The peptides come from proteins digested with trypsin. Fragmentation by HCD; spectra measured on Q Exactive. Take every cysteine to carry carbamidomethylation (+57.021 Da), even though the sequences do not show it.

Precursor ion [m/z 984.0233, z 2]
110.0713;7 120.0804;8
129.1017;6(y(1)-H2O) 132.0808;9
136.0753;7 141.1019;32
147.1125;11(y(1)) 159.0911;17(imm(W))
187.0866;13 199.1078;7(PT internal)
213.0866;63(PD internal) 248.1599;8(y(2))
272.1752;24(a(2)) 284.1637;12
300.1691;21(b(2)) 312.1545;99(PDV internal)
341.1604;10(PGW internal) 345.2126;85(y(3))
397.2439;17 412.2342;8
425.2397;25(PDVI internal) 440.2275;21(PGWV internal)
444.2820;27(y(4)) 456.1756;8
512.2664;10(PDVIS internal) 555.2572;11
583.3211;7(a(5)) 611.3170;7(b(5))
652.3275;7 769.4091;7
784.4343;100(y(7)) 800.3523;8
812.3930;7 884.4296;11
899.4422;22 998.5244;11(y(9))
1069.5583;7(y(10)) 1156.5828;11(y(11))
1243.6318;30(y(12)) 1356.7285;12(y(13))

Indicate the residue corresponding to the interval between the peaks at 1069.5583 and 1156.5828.
Gap 87.0245: serine (S), residue mass 87.0320.

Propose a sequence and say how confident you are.
LWPDVISSAVDPGWVPTK, very strong, 99%

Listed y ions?
y1, y2, y3, y4, y7, y9, y10, y11, y12 and y13.

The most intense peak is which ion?
m/z 784.4343 is identified as y(7), representing the last 7 residues (PGWVPTK), charge 1+.

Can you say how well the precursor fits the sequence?
Compared with the calculated m/z (984.0173), the error amounts to +6.1 ppm.

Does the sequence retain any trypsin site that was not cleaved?
No.